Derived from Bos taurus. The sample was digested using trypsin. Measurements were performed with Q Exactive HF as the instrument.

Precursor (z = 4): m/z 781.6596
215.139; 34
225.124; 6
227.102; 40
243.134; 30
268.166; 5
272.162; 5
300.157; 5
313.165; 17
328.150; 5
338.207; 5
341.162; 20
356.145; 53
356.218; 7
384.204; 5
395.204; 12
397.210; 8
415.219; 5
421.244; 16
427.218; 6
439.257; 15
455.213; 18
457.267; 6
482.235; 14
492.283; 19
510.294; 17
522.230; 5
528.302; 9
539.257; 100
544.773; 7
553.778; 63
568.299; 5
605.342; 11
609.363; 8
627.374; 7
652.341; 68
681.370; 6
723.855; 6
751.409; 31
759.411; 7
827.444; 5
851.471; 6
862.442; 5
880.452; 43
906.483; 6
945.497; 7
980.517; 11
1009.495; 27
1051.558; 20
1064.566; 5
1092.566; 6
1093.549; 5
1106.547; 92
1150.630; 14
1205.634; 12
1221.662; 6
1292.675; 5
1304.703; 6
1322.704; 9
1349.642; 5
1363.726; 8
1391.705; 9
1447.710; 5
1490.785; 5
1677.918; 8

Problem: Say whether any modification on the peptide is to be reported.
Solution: No, there is none to report.

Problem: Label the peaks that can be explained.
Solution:
* 395.204 = y3+
* 482.235 = y4+
* 539.257 = y5+
* 652.341 = y6+
* 751.409 = y7+
* 880.452 = y8+
* 1009.495 = y9+
* 1106.547 = y10+
* 553.778 = y10++
* 1349.642 = y12+
* 723.855 = y13++
* 243.134 = b2+
* 356.218 = b3+
* 457.267 = b4+
* 528.302 = b5+
* 627.374 = b6+
* 827.444 = b8+
* 1677.918 = b16+
* 522.230 = y5-NH3+
* 862.442 = y8-H2O+
* 544.773 = y10-H2O++
* 225.124 = b2-H2O+
* 338.207 = b3-H2O+
* 439.257 = b4-H2O+
* 510.294 = b5-H2O+
* 609.363 = b6-H2O+
* 215.139 = a2+
* 227.102 = int(PE)
* 268.166 = int(VAP)
* 272.162 = int(TAV)
* 300.157 = int(VAE)
* 341.162 = int(PGW)
* 356.145 = int(PEE)
* 455.213 = int(PEEV)
* 568.299 = int(PEEVL)
* 605.342 = int(PHVTVA)

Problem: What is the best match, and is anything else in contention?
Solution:
  ELLTAVAEVFPHVTVAPGWPEEVLGSGYR | almost certain

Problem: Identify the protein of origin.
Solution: Protein FAM151A (FAM151A, F1N3E9), residues 463 to 491.